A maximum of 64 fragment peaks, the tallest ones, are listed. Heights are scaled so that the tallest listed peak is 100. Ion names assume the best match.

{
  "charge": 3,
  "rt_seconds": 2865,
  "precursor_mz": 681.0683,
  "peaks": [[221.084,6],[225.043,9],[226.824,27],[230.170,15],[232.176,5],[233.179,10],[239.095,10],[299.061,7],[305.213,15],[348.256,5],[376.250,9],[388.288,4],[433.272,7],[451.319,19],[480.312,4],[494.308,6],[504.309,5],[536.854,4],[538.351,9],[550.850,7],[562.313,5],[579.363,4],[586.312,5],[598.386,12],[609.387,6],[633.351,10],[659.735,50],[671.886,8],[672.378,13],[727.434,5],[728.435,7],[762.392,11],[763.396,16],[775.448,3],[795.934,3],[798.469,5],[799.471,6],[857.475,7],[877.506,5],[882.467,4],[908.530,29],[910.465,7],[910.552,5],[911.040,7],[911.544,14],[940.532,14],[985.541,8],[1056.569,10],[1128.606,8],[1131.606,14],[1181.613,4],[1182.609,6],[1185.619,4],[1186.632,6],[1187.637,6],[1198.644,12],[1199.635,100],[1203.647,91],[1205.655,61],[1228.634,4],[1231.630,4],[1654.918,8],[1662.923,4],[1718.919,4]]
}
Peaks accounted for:
whole tag 305.213
y1 451.319
b3^2 494.308
y2 538.351
b4^2 550.850
b5^2 579.363
y3 609.387
parent-64^3 659.735
b9^2 795.934
y6-64 877.506
y8-18 1199.635
Putative peptide: (tmtpro)-SK(tmtpro)YLGQM(ox)ASK(tmtpro)
P(correct): 0.99
Mods: a TMTpro tag on the N-terminus, a TMTpro tag on K2, oxidation on M7 and a TMTpro tag on K10; Chemical formula: C72[13C]21H156N16[15N]6O25S; Matched intensity: 28%; Cleavages seen: 6 of 9; Measured neutral mass: 2040.183 Da

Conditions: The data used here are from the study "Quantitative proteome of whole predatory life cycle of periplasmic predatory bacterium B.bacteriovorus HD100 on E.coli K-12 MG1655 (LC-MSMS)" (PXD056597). The specimen is from Bdellovibrio bacteriovorus HD100. Sample conditions: strain: HD100 and K-12 MG1655; material: cell pellet; genotype: wild type; medium: Ca/HEPES buffer. Proteolysis was carried out with trypsin. Data acquired on Orbitrap Fusion Lumos.